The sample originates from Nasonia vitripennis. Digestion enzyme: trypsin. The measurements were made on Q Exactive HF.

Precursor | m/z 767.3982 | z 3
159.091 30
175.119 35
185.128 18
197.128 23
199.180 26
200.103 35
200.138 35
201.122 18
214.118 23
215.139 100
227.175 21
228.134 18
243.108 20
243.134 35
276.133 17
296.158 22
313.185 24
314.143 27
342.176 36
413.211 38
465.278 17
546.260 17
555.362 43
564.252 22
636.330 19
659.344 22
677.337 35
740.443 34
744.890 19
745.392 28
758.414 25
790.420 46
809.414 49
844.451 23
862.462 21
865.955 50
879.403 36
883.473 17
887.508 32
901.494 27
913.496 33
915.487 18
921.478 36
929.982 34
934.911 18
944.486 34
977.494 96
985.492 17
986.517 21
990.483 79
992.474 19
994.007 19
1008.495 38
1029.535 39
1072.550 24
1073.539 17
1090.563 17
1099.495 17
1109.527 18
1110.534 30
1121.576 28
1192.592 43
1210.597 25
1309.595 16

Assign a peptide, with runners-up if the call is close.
{"ELAQQIEEETNKFGQPLGIR": "99%"}

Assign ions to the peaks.
175.119 y(1) | 215.139 a(2) | 243.134 b(2) | 296.158 b(3)-H2O | 313.185 int LAQ | 555.362 y(5) | 740.443 y(7) | 744.890 y(13)^2 | 745.392 y(13)^2 M+1 | 809.414 y(14)^2 | 865.955 y(15)^2 | 887.508 y(8) | 921.478 y(16)-NH3^2 | 929.982 y(16)^2 | 985.492 y(17)-NH3^2 | 994.007 y(17)^2 | 1029.535 y(18)^2

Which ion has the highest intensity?
The ion a(2) accounts for m/z 215.139: the first 2 residues (EL), charge 1+, minus CO.

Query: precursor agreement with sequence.
Compared with the calculated m/z (767.4009), the error amounts to -3.5 ppm.

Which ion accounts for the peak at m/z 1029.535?
m/z 1029.535 is labelled y(18)^2, which refers to the last 18 residues (AQQIEEETNKFGQPLGIR), charge 2+.